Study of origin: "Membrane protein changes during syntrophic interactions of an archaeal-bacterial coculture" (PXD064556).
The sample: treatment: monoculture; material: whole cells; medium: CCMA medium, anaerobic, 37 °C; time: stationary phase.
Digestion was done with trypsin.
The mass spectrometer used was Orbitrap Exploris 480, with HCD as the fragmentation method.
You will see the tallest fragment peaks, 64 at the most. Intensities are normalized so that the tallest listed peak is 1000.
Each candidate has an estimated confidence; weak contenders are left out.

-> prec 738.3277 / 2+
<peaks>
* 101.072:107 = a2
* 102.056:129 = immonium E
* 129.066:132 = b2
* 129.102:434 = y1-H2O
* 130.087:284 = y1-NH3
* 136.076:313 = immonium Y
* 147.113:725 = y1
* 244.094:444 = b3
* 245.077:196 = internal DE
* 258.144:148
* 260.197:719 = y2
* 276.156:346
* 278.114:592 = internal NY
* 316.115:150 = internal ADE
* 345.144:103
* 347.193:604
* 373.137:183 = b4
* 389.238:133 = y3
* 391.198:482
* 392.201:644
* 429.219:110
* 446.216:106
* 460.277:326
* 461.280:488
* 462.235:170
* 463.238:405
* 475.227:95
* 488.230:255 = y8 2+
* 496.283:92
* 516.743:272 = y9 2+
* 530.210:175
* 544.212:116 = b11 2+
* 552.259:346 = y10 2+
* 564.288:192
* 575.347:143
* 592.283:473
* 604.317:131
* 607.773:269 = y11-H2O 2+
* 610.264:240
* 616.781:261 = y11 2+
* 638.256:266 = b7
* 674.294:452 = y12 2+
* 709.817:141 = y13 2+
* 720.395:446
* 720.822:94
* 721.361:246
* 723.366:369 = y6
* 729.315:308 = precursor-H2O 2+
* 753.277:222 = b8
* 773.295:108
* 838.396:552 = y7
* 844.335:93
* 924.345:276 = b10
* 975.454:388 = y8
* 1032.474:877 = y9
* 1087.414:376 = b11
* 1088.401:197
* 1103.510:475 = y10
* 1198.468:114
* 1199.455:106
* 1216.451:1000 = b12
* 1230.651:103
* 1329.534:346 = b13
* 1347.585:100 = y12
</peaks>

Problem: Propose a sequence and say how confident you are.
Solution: GADEAGHDGNYELK, probability 99%